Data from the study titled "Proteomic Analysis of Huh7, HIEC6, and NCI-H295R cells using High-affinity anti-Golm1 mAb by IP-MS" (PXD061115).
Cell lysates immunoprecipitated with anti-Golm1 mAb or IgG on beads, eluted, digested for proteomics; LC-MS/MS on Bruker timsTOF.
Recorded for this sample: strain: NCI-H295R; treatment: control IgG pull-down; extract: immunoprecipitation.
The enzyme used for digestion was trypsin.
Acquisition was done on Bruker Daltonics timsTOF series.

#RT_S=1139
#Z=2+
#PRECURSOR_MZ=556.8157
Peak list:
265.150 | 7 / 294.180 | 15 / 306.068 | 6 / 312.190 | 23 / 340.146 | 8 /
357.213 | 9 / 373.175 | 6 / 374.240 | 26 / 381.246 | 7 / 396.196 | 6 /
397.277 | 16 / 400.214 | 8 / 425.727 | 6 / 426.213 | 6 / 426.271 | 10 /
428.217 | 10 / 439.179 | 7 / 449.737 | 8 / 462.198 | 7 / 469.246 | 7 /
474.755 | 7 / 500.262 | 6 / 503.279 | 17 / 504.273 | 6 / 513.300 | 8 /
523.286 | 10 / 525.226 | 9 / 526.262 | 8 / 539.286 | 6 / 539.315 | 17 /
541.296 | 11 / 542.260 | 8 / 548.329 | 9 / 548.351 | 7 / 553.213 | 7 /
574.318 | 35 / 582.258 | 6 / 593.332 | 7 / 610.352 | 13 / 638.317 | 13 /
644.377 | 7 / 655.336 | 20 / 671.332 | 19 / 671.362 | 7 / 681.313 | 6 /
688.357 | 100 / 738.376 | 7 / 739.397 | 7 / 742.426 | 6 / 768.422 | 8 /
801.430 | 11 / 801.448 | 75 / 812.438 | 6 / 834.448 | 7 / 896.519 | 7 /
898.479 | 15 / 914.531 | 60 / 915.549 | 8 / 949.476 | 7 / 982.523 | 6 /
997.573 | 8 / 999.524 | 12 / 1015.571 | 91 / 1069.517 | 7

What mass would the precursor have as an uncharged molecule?
Applying (m/z − 1.00728) × 2 yields 1111.617 Da.

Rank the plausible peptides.
PTIINAENLK
Posterior probability: 99%
Other candidates: none in contention

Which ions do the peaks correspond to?
294.180 b3-H2O+; 312.190 b3+; 357.213 y3-NH3+; 374.240 y3+; 503.279 y4+; 539.315 b5+; 574.318 y5+; 593.332 b6-NH3+; 610.352 b6+; 671.332 y6-NH3+; 688.357 y6+; 739.397 b7+; 801.448 y7+; 896.519 y8-H2O+; 914.531 y8+; 997.573 y9-H2O+; 1015.571 y9+

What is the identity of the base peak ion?
The annotation at m/z 688.357 is y6+, which stands for the last 6 residues (NAENLK), charge 1+.

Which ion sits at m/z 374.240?
The peak at m/z 374.240 is the ion y3+, which here means the last 3 residues (NLK), charge 1+.